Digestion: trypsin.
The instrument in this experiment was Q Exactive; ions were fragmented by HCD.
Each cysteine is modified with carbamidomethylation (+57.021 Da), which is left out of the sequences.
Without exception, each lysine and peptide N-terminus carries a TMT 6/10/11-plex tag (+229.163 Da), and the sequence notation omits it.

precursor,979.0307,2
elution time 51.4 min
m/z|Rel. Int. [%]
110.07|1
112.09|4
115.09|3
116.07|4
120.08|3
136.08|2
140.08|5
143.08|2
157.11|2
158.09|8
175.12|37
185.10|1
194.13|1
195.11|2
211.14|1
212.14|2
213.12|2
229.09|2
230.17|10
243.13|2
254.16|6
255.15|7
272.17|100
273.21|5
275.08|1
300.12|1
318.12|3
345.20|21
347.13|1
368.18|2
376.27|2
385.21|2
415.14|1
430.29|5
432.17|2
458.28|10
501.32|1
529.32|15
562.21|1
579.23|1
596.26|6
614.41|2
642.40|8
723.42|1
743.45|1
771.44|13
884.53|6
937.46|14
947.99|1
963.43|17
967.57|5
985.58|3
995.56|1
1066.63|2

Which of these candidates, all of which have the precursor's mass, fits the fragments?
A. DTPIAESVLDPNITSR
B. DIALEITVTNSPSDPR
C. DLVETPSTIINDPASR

B

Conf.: 0.99
Assigned peaks: 175.12 -> y1 +R, 272.17 -> y2 +P, 345.20 -> b1 +D, 458.28 -> b2 +I, 529.32 -> b3 +A, 642.40 -> b4 +L, 771.44 -> b5 +E, 884.53 -> b6 +I, 985.58 -> b7 +T, 157.11 -> y1-H2O, 158.09 -> y1-NH3, 254.16 -> y2-H2O, 255.15 -> y2-NH3, 967.57 -> b7-H2O, 1066.63 -> b8-H2O, 430.29 -> a2, 501.32 -> a3, 614.41 -> a4, 743.45 -> a5, 243.13 -> int(LE), 300.12 -> int(PSD), 112.09 -> imm(R-NH3), 230.17 -> tag ion